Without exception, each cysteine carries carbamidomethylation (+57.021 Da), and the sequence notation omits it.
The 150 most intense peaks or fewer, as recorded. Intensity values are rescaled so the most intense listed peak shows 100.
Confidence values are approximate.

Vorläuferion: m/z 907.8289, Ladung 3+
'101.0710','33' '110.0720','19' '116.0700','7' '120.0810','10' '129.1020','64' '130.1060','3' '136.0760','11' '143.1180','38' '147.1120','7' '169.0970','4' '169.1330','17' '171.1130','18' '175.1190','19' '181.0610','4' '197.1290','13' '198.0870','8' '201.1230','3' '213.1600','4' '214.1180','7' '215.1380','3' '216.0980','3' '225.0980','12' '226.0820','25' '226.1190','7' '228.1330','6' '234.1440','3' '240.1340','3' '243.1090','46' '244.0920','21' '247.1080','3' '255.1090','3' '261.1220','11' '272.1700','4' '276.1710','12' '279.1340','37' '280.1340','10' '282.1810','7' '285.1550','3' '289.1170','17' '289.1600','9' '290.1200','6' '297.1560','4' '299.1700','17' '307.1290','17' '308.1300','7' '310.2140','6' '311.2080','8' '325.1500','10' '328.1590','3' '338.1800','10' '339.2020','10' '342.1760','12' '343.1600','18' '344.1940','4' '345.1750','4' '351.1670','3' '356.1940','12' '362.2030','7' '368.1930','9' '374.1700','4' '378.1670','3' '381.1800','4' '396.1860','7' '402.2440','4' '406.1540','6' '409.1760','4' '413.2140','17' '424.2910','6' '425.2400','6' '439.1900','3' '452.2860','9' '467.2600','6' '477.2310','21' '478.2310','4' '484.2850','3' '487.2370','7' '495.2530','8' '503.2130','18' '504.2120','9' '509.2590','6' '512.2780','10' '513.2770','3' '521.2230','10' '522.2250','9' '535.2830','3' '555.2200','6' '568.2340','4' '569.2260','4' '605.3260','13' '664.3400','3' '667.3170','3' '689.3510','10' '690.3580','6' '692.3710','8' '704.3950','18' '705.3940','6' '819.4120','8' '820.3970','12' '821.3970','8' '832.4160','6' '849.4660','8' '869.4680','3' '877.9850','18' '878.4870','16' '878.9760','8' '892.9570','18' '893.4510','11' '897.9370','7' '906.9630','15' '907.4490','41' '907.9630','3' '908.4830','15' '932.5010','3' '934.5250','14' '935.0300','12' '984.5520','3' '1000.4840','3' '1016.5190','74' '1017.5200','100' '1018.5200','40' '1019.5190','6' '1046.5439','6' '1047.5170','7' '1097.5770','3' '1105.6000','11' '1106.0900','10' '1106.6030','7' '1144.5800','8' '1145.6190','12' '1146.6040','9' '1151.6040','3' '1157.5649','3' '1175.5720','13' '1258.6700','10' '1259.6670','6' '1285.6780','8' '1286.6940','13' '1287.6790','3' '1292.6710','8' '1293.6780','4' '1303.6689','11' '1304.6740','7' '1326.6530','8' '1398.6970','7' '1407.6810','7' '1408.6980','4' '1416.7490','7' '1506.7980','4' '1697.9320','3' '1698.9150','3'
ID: AVQNVNEVIGPALIKENIDVKDQSK
How sure: 0.99
Theoretical neutral mass: 2720.4709 Da; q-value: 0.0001; Source protein: Enolase (emp-7, Q7RV85); Taxon: Neurospora crassa; Precursor neutral mass: 2720.465 Da; Order not fixed by the main ion series: A1-V2, N6-V8, P11-L13
Assignments: 101.0710 = immonium Q; 129.1020 = y1-H2O; 130.1060 = y1-H2O+i; 143.1180 = a2; 147.1120 = y1; 171.1130 = b2; 226.1190 = int. GPA; 234.1440 = y2; 282.1810 = int. PAL; 299.1700 = b3; 325.1500 = int. VNE-H2O; 328.1590 = int. NVN; 339.2020 = int. IGPA; 342.1760 = int. VQN; 343.1600 = int. VNE; 344.1940 = y3-H2O; 345.1750 = y3-NH3; 362.2030 = y3; 396.1860 = b4-NH3; 413.2140 = b4; 477.2310 = y4; 478.2310 = y4+i; 484.2850 = a5; 495.2530 = b5-NH3; 512.2780 = b5; 513.2770 = b5+i; 605.3260 = y5; 704.3950 = y6; 705.3940 = y6+i; 819.4120 = y7; 849.4660 = y15^2; 869.4680 = y16-NH3^2; 877.9850 = y16^2; 878.4870 = y16^2+i; 932.5010 = y8; 934.5250 = y17^2; 935.0300 = y17^2+i; 1046.5439 = y9; 1105.6000 = y20^2; 1146.6040 = y21-NH3^2; 1157.5649 = y10-H2O; 1175.5720 = y10; 1285.6780 = y11-H2O; 1287.6790 = b13-H2O; 1303.6689 = y11; 1304.6740 = y11+i; 1416.7490 = y12; 1697.9320 = y15

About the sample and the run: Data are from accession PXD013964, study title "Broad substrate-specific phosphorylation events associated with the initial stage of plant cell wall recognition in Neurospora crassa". Organism(s): Neurospora crassa. Mycelia lysed, reduced, alkylated, trypsin digested, C18 desalted; 200 µg peptides enriched for phosphopeptides by Fe3+-NTA IMAC; label-free LC-MS/MS on Q Exactive (HF) for global and phospho-proteome. Digestion protease: trypsin.